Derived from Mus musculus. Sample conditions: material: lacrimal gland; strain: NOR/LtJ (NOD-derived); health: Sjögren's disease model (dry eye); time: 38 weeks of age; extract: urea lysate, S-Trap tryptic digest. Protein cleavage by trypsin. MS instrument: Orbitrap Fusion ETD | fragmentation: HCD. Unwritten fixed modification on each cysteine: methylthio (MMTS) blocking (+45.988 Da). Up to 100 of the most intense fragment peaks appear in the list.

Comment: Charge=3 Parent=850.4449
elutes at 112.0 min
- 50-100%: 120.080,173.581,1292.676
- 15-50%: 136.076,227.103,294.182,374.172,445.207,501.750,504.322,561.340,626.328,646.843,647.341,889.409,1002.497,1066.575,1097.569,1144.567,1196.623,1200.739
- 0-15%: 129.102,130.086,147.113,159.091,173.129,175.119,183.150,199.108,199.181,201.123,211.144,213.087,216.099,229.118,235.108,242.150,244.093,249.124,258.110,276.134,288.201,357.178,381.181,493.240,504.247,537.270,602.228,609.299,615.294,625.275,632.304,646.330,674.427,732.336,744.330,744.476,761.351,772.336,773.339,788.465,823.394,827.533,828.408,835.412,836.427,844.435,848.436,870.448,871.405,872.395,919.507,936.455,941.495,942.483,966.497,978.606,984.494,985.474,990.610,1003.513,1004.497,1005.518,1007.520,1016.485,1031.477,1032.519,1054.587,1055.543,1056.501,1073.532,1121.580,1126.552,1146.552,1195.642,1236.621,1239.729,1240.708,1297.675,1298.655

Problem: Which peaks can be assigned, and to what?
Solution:
120.080 imm F
129.102 y(1)-H2O
130.086 y(1)-NH3
147.113 y(1)
183.150 int. IP-CO
199.108 int. PE-CO
201.123 int. DI-CO
211.144 int. IP
216.099 a(2)
227.103 int. PE
229.118 int. DI
242.150 int. QL
244.093 b(2)
258.110 int. QE
276.134 int. FQ
294.182 y(2)
357.178 b(3)
374.172 int. PEF
504.247 b(4)
504.322 y(4)
561.340 y(5)
632.304 b(5)
646.843 y(11)++
647.341 y(11)++ iso1
674.427 y(6)
732.336 int. PEFMNL
744.330 b(6)-NH3
761.351 b(6)
788.465 y(7)
844.435 parent-H2O+++
871.405 b(7)-H2O
872.395 b(7)-NH3
889.409 b(7)
919.507 y(8)
984.494 b(8)-H2O
985.474 b(8)-NH3
1002.497 b(8)
1056.501 b(9)-NH3
1066.575 y(9)
1073.532 b(9)
1126.552 b(10)-H2O
1144.567 b(10)
1292.676 y(11)

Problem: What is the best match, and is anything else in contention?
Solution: {"QDIFQEQLAAIPEFMNLGPLFK": "99%"}